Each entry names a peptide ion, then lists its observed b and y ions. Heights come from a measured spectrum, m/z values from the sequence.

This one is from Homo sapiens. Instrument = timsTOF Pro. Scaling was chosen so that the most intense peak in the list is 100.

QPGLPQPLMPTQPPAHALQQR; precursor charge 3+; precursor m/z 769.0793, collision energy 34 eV
283.140,64 "b3"
396.224,55 "b4"
460.757,50 "y8^2"
493.277,44 "b5"
509.283,66 "y9^2"
544.320,34 "y4"
615.357,92 "y5"
672.363,50 "y12^2"
718.388,40 "b7"
752.416,71 "y6"
823.453,37 "y7"
831.472,40 "b8"
842.951,100 "y15^2"
920.506,50 "y8"
955.507,69 "y17^2"
1017.559,32 "y9"
1160.613,25 "b11"
1288.672,17 "b12"
1343.718,33 "y12"

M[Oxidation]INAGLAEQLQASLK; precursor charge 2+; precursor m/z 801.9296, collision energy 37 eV
260.197,35 "y2"
261.127,65 "b2"
347.229,100 "y3"
375.170,82 "b3"
418.266,40 "y4"
446.207,63 "b4"
503.228,37 "b5"
546.325,62 "y5"
616.312,98 "b6"
659.409,27 "y6"
687.349,49 "b7"
787.467,58 "y7"
816.392,41 "b8"
916.510,45 "y8"
944.451,41 "b9"
987.547,82 "y9"
1057.535,19 "b10"
1100.631,16 "y10"
1157.652,34 "y11"
1185.593,26 "b11"
1228.690,5 "y12"
1342.733,38 "y13"

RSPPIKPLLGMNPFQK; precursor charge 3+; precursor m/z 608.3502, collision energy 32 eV
244.140,54 "b2"
388.742,66 "b7^2"
422.240,57 "y3"
438.246,59 "b4"
445.285,82 "b8^2"
501.827,60 "b9^2"
519.293,76 "y4"
524.286,37 "y9^2"
530.337,61 "b10^2"
551.330,82 "b5"
572.813,52 "y10^2"
595.858,64 "b11^2"
633.336,74 "y5"
652.879,69 "b12^2"
679.425,100 "b6"
701.405,87 "b13^2"
764.376,55 "y6"
776.478,28 "b7"
821.397,90 "y7"
889.562,35 "b8"
934.482,43 "y8"
1047.566,20 "y9"
1144.618,70 "y10"